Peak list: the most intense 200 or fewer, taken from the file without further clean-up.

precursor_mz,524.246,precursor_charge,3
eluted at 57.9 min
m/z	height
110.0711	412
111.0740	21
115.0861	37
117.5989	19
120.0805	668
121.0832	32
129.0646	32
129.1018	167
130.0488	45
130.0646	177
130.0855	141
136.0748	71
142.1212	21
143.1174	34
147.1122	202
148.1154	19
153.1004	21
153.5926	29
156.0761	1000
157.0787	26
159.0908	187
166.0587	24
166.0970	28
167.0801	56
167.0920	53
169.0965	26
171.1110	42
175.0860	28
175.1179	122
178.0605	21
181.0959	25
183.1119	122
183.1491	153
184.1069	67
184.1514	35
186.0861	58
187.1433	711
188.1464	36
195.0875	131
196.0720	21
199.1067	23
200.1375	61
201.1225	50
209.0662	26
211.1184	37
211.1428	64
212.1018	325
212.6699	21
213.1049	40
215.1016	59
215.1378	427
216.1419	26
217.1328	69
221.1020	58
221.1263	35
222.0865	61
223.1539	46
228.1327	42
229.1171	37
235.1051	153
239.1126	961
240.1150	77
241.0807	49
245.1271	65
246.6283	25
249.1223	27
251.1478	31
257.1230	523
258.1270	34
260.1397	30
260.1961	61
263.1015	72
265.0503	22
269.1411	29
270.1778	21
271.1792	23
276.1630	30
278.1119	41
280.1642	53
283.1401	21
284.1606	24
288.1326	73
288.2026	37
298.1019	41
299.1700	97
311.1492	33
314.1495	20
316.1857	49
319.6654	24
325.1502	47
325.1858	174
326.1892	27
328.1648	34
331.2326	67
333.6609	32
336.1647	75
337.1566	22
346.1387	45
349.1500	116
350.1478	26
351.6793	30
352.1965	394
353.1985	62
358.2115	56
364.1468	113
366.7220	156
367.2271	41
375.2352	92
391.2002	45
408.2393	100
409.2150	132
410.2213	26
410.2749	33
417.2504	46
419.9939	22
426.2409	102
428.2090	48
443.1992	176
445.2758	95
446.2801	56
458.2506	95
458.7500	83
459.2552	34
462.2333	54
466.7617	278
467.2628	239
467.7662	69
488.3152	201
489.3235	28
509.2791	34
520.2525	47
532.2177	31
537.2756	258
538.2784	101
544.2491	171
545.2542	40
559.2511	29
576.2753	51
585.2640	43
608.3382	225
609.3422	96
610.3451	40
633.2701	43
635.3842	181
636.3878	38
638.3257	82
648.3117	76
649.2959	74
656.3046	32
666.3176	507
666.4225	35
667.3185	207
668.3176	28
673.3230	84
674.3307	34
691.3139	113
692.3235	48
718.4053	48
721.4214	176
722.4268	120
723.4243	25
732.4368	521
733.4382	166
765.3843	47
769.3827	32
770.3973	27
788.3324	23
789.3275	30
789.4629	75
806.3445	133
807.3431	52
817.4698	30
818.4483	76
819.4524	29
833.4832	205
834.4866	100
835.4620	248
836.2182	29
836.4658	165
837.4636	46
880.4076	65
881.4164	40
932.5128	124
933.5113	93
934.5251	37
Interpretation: THIGQEVDFTWTH
Certainty: 99%
Other possibilities: nothing close
Modifications: none | Share of listed intensity explained: 44% | Bond coverage: 11 of 12 | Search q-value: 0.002 | Source protein: Alginate export domain-containing protein (NITMOv2_4425, A0A0K2GIM6) | Species: Nitrospira moscoviensis | Stretches of unproven order: T1-H2
Marked peaks: 156.08 y1, 257.12 y2, 129.06 y2 2+, 443.20 y3, 544.25 y4, 691.31 y5, 806.34 y6, 239.11 b2, 352.20 b3, 409.22 b4, 537.28 b5, 269.14 b5 2+, 666.32 b6, 333.66 b6 2+, 765.38 b7, 880.41 b8, 337.16 y5-H2O 2+, 788.33 y6-H2O, 221.10 b2-H2O, 520.25 b5-NH3, 648.31 b6-H2O, 649.30 b6-NH3, 325.15 b6-NH3 2+, 211.12 a2, 509.28 a5, 638.33 a6, 143.12 IG-CO internal, 171.11 IG internal, 186.09 GQ internal, 201.12 EV-CO internal, 215.10 VD internal, 221.13 FT-CO internal, 223.15 HI-CO internal, 229.12 EV internal, 235.11 DF-CO internal, 249.12 FT internal, 251.15 HI internal, 260.14 TW-CO internal, 263.10 DF internal, 288.13 TW internal, 299.17 IGQ internal, 346.14 DFT-H2O internal, 364.15 DFT internal, 428.21 IGQE internal, 110.07 immonium H, 120.08 immonium F, 159.09 immonium W, 111.07 immonium H isotope, 121.08 immonium F isotope, 157.08 y1 isotope, 240.12 b2 isotope, 258.13 y2 isotope, 353.20 b3 isotope, 410.22 b4 isotope, 538.28 b5 isotope, 545.25 y4 isotope, 667.32 b6 isotope, 668.32 b6 2nd isotope, 692.32 y5 isotope, 807.34 y6 isotope, 881.42 b8 isotope

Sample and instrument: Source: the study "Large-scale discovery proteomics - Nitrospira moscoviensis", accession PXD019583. Sample: Nitrospira moscoviensis. The digest was prepared with trypsin. These spectra were measured on Q Exactive.